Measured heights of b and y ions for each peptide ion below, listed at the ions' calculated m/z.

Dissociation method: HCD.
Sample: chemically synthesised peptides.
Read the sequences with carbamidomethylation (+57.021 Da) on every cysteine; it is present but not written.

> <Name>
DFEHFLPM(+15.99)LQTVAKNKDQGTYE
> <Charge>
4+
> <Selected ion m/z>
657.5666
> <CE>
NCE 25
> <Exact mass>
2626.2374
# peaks
613.6366 100 [y16 3+]
148.0604 75 [y1]
789.3566 72 [b6]
677.3359 57 [y12 2+]
741.3652 49 [y13 2+]
797.9072 49 [y14 2+]
517.2260 41 [b8 2+]
651.3313 33 [y17 3+]
443.7083 25 [b7 2+]
919.9513 21 [y16 2+]
676.2725 18 [b5]
639.3293 17 [b16 3+]
1033.4448 17 [b8]
311.1237 15 [y2]
573.7681 14 [b9 2+]
871.4249 14 [y15 2+]
827.4020 13 [b21 3+]
637.7974 12 [b10 2+]
688.3212 12 [b11 2+]
626.8120 11 [y11 2+]
395.1819 8 [b6 2+]
577.2778 6 [y10 2+]
263.1026 5 [b2]
746.0404 5 [y19 3+]
837.4214 5 [b14 2+]
529.2042 4 [b4]
494.5792 3 [y13 3+]
532.2739 3 [y14 3+]
558.6167 2 [b14 3+]

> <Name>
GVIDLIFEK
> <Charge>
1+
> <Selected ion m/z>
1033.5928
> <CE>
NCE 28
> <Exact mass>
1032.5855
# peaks
498.2922 100 [b5]
423.2238 79 [y3]
385.2082 56 [b4]
611.3763 43 [b6]
536.3079 42 [y4]
649.3920 34 [y5]
764.4189 20 [y6]
758.4447 19 [b7]
887.4873 11 [b8]
877.5029 10 [y7]
276.1554 8 [y2]
270.1812 6 [b3]
147.1128 5 [y1]
157.0972 4 [b2]

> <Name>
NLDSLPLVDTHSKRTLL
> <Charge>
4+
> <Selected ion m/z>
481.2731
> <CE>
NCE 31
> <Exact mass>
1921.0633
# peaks
585.3355 100 [y10 2+]
690.4039 79 [y12 2+]
460.6050 62 [y12 3+]
641.8775 55 [y11 2+]
535.8013 41 [y9 2+]
478.2878 38 [y8 2+]
430.1932 22 [b4]
228.1343 18 [b2]
717.4617 17 [y6]
543.2773 13 [b5]
427.7640 11 [y7 2+]
343.1612 8 [b3]
1070.5953 7 [y9]
854.5207 5 [y7]
630.4297 4 [y5]
640.3301 4 [b6]
790.4620 4 [y14 2+]
502.3347 3 [y4]
955.5684 3 [y8]

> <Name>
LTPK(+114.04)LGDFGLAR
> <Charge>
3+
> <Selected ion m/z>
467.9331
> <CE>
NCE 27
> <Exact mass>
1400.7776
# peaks
594.3302 100 [y10 2+]
416.2616 18 [y4]
215.1390 15 [b2]
563.3300 9 [y5]
848.4625 8 [y8]
735.3784 7 [y7]
246.1561 5 [y2]
359.2401 4 [y3]
282.1686 3 [y5 2+]
545.8038 3 [y9 2+]
644.8541 3 [y11 2+]
175.1190 2 [y1]
678.3569 2 [y6]
1090.6003 1 [y9]

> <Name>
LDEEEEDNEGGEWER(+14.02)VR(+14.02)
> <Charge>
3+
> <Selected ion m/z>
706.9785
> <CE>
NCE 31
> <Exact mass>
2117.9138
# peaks
816.8661 100 [y13 2+]
1003.4221 97 [y16 2+]
945.9086 88 [y15 2+]
752.3448 87 [y12 2+]
881.3874 77 [y14 2+]
630.3100 70 [y10 2+]
687.8235 52 [y11 2+]
229.1183 47 [b2]
508.7672 33 [y8 2+]
573.2885 15 [y9 2+]
358.1609 14 [b3]
189.1346 12 [y1]
387.2245 6 [y5 2+]
487.2035 6 [b4]
480.2565 4 [y7 2+]
458.3198 3 [y3]
773.4417 2 [y5]

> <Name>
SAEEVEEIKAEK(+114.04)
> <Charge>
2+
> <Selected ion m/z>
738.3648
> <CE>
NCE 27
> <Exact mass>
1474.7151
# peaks
960.4996 100 [y7]
417.1616 53 [b4]
1059.5681 47 [y8]
831.4570 37 [y6]
589.3304 35 [y4]
261.1557 30 [y1]
288.1190 28 [b3]
1188.6107 26 [y9]
702.4145 25 [y5]
159.0764 23 [b2]
1215.5740 19 [b11]
516.2300 18 [b5]
774.3152 15 [b7]
461.2354 13 [y3]
645.2726 12 [b6]
659.3303 11 [y10 2+]
1086.5314 10 [b10]
887.3993 8 [b8]
390.1983 7 [y2]
1317.6532 6 [y10]
594.8090 5 [y9 2+]

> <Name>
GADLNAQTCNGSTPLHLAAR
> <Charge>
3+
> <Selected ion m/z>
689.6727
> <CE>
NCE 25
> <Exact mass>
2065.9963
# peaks
855.9207 100 [y16 2+]
798.8992 86 [y15 2+]
763.3806 66 [y14 2+]
699.3513 64 [y13 2+]
244.0928 31 [b3]
648.8275 21 [y12 2+]
777.4730 16 [y7]
969.9761 16 [y18 2+]
357.1768 11 [b4]
389.2401 11 [y7 2+]
912.4627 11 [y17 2+]
471.2198 10 [b5]
542.2569 10 [b6]
568.8122 7 [y11 2+]
129.0659 3 [b2]
317.1932 3 [y3]
430.2773 3 [y4]
439.7640 3 [y8 2+]
567.3362 3 [y5]
878.5207 3 [y8]
1022.5742 3 [y10]
175.1190 2 [y1]
511.7907 2 [y10 2+]
670.3155 2 [b7]

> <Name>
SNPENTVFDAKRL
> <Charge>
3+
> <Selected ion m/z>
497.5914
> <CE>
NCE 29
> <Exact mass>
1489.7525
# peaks
645.3461 100 [y11 2+]
202.0822 32 [b2]
749.4304 27 [y6]
532.2984 16 [y9 2+]
596.8196 13 [y10 2+]
602.3621 12 [y5]
244.1712 11 [y4 2+]
1063.5895 10 [y9]
487.3351 9 [y4]
375.2189 6 [y6 2+]
848.4988 6 [y7]
132.1019 4 [y1]
475.2769 4 [y8 2+]
949.5466 4 [y8]
288.2030 3 [y2]
416.2980 3 [y3]
1192.6321 3 [y10]
301.6847 2 [y5 2+]
424.7531 2 [y7 2+]